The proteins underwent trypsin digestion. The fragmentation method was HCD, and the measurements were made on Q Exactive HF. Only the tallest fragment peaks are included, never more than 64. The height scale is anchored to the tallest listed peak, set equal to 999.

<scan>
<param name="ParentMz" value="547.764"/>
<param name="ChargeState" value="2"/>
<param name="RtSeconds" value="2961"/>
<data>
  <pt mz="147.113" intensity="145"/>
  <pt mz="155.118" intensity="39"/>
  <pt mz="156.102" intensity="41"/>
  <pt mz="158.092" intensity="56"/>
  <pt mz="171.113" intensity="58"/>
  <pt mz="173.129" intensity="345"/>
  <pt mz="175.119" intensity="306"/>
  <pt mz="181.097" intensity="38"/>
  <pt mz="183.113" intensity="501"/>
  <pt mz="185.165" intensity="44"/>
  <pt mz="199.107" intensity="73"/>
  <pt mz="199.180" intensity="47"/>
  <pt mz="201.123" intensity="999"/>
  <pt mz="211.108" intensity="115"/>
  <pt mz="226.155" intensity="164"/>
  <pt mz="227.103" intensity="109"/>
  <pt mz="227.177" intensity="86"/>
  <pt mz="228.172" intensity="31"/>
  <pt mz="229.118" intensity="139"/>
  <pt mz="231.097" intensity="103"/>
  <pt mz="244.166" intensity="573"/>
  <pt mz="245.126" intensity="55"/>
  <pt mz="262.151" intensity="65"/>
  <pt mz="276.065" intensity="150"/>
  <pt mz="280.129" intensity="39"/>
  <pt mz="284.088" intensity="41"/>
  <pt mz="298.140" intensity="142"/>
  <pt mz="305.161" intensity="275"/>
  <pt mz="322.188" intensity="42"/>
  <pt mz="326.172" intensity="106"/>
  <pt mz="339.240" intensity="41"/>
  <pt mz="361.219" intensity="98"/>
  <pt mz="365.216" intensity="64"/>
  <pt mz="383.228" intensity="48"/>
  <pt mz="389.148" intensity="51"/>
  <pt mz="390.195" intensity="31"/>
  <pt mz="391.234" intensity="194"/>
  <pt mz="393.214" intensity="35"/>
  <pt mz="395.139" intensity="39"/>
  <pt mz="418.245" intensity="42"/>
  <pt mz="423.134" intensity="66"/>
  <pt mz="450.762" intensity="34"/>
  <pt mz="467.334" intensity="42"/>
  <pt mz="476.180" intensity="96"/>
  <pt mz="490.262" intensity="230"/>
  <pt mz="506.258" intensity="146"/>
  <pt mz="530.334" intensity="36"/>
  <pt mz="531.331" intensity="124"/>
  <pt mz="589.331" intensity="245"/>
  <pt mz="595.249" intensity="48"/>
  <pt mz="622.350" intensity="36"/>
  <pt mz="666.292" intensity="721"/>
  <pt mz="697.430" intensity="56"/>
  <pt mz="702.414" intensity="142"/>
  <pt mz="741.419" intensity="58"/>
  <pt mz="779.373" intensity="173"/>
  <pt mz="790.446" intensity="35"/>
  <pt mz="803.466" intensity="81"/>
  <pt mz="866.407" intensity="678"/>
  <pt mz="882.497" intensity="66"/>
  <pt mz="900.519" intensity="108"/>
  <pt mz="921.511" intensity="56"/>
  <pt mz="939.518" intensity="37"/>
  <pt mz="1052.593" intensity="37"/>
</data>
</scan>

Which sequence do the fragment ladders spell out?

Precursor neutral mass is 1093.513 Da (m/z 547.764, charge state 2+).

For the y series, read from the C-terminus and start from water plus a proton (19.018):
y1 147.113: +128.095 = K
y2 244.166: +97.053 = P
y3 391.234: +147.068 = F
y4 506.258: +115.024 = D
y5 666.292: +160.034 = C(+57.02)
y6 779.373: +113.081 = L/I
y7 866.407: +87.034 = S
What remains between the final y ion and the whole peptide (MH+)? 228.11 = a gap, perhaps D + L/I, or E + V

Partial sequence: [228.11]SLC[+57.0215]DFPK. L = Leu or Ile.

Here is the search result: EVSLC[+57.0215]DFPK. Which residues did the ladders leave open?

EV weighs 228.111, for the gap of 228.11.
The whole peptide comes to 1093.511 Da, against 1093.513 measured.

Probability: 0.99
Peak identities: 201.123 [a(2)] | 666.292 [y(5)] | 866.407 [y(7)] | 244.166 [y(2)] | 391.234 [y(3)] | 779.373 [y(6)] | 226.155 [y(2)-H2O] | 276.065 [int C[+57.0215]D] | 506.258 [y(4)] | 147.113 [y(1)] | 298.140 [b(3)-H2O] | 229.118 [b(2)] | 211.108 [b(2)-H2O] | 476.180 [int SLC[+57.0215]D] | 423.134 [int C[+57.0215]DF] | 389.148 [int LC[+57.0215]D] | 390.195 [y(6)^2]